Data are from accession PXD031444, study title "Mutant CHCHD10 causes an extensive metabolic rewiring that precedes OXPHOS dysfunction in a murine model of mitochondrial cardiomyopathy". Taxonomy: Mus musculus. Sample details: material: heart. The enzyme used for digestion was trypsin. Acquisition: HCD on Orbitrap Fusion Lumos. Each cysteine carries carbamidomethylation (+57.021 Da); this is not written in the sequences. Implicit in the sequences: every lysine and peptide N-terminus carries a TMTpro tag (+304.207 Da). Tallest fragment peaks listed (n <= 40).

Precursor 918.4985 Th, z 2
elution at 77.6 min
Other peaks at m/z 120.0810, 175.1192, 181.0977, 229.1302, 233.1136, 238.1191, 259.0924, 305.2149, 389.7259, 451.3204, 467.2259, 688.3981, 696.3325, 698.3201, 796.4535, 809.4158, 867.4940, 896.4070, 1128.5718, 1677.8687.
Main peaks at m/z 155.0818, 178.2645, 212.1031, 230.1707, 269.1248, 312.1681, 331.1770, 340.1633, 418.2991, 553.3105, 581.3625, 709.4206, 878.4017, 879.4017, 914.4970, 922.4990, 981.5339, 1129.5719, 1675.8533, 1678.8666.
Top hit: SCGSLLPELSLAER - probable
Modifications: only the fixed ones
Chemical formula: C72[13C]7H135N19[15N]2O26S
Theoretical neutral mass: 1834.9783 Da
Precursor error: +2.2 ppm
Bond coverage: 5 of 13
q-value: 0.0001
Protein's organism: Mus musculus
Precursor neutral mass: 1834.982 Da
Order not fixed by the main ion series: S1-S4, P7-E8, L9-E13
Assignments: 175.12 = y1 | 305.21 = intact tag | 688.40 = y6 | 696.33 = b4 | 809.42 = b5 | 914.50 = y8 | 922.50 = b6
Another precursor seems to contribute: LYQSAGGM(ox)PGGMPGGFPGGGAPPSGGASSGPTIEEVD, 4+, precursor 917.43. Ions: 233.11 = y2 | 581.36 = b2 | 709.42 = b3 | 796.45 = b4 | 867.49 = b5 | 981.53 = b7 | 1128.57 = b8